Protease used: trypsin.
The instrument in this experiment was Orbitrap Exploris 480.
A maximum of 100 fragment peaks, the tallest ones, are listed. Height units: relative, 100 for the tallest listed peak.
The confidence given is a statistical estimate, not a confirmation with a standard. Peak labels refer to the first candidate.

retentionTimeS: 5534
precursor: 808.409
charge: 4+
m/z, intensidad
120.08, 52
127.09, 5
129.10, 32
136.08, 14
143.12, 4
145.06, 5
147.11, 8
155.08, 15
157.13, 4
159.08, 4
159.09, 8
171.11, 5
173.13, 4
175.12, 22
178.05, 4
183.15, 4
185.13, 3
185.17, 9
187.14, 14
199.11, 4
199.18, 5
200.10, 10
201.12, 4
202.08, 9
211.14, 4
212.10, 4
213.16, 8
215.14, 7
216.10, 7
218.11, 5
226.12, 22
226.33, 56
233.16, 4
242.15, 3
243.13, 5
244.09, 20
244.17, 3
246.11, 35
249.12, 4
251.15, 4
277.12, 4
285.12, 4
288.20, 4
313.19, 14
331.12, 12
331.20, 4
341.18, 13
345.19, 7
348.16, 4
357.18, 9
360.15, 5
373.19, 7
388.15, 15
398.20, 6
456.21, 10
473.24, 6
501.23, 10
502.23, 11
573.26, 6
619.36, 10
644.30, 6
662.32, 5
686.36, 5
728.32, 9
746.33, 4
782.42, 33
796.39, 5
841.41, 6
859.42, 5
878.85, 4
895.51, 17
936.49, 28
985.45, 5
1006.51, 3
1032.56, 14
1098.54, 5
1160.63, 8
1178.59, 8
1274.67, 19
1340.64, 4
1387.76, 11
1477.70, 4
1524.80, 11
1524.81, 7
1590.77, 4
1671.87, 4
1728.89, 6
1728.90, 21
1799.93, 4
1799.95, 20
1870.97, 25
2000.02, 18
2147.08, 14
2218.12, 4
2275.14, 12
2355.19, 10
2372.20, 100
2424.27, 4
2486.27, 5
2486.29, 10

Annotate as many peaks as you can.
{"y1": 175.12, "y2": 288.20, "y5": 619.36, "y6": 782.42, "y7": 895.51, "y8": 1032.56, "y9": 1160.63, "y10": 1274.67, "y11": 1387.76, "y12": 1524.81, "y13": 1671.87, "y14": 1728.90, "y15": 1799.93, "y16": 1870.97, "y17": 2000.02, "y18": 2147.08, "y19": 2218.12, "y20": 2275.14, "y21": 2372.20, "b2": 145.06, "b3": 246.11, "b8": 746.33, "b9": 859.42, "y21-17": 2355.19, "b4-18": 341.18, "b5-18": 398.20, "b8-18": 728.32, "b9-18": 841.41, "a3": 218.11, "internal PG-28": 127.09, "internal IG-28": 143.12, "internal PG": 155.08, "internal GT": 159.08, "internal IG": 171.11, "internal LP-28": 183.15, "internal TI-28": 187.14, "internal AAG": 200.10, "internal SN": 202.08, "internal LP": 211.14, "internal TI": 215.14, "internal NE-28": 216.10, "internal PGA": 226.12, "internal EL": 243.13, "internal NE": 244.09, "internal FE-28": 249.12, "internal HL": 251.15, "internal FE": 277.12, "internal SNE": 331.12, "internal AFE": 348.16, "internal NEL": 357.18, "internal PGAF": 373.19, "internal GSNE": 388.15, "internal PGAFE": 502.23, "internal PGAFEA": 573.26, "Imm-F": 120.08, "Imm-Y": 136.08}

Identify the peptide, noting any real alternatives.
SGTIGSNELPGAFEAAGFHLNQHIYSMIIR
Confidence: 0.99
Could also be: n/a

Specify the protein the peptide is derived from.
Calpain small subunit 1 (Capns1, Q64537), residues 188 to 217; the same sequence is also encoded elsewhere (other genes: 1).

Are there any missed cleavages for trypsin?
Missed cleavages: none.

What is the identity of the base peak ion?
mz=2372.20; ion=y21; description=the last 21 residues (PGAFEAAGFHLNQHIYSMIIR), charge 1+

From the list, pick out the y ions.
y1, y2, y5, y6, y7, y8, y9, y10, y11, y12, y13, y14, y15, y16, y17, y18, y19, y20 and y21.